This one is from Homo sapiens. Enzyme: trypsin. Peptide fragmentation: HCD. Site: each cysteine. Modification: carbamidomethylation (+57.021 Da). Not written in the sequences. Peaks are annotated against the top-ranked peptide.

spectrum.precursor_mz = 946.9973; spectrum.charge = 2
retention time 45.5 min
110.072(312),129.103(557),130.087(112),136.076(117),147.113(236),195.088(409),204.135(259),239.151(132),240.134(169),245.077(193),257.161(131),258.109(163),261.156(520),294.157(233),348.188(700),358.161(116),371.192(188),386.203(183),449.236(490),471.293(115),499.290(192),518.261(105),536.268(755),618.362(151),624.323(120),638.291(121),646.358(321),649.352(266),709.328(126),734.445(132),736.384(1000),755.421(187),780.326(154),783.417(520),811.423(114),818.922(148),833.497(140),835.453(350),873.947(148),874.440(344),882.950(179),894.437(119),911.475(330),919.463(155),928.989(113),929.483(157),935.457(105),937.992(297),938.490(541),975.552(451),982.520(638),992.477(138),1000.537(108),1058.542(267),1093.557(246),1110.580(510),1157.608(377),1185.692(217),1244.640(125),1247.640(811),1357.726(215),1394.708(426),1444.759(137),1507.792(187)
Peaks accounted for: 147.113 = y1 +K, 204.135 = y2 +G, 261.156 = y3 +G, 348.188 = y4 +S, 449.236 = y5 +T, 536.268 = y6 +S, 649.352 = y7 +L, 736.384 = y8 +S, 835.453 = y9 +V, 982.520 = y10 +F, 1110.580 = y11 +Q, 1247.640 = y12 +H, 624.323 = y12++, 1394.708 = y13 +F, 1507.792 = y14 +L, 818.922 = y15++ +E, 882.950 = y16++ +Q, 257.161 = b2 +KQ, 386.203 = b3 +E, 499.290 = b4 +L, 646.358 = b5 +F, 783.417 = b6 +H, 911.475 = b7 +Q, 1058.542 = b8 +F, 1157.608 = b9 +V, 1244.640 = b10 +S, 1357.726 = b11 +L, 1444.759 = b12 +S, 873.947 = b16++, 129.103 = y1-H2O, 130.087 = y1-NH3, 518.261 = y6-H2O, 1093.557 = y11-NH3, 874.440 = y16-NH3++, 239.151 = b2-H2O, 240.134 = b2-NH3, 471.293 = a4, 618.362 = a5, 755.421 = a6, 937.992 = precursor-H2O++, 938.490 = precursor-NH3++, 258.109 = internal-QE, 371.192 = internal-QEL, 110.072 = H immonium
What it could be:
#1 KQELFHQFVSLSTSGGK	very high
PTMs: none | Elemental formula: C85H133N23O26 | Precursor mass error: +0.4 ppm | Backbone bonds with an ion: 16 of 16 | Species: Homo sapiens | Precursor neutral mass: 1891.980 Da | Residues whose order the peaks leave open: none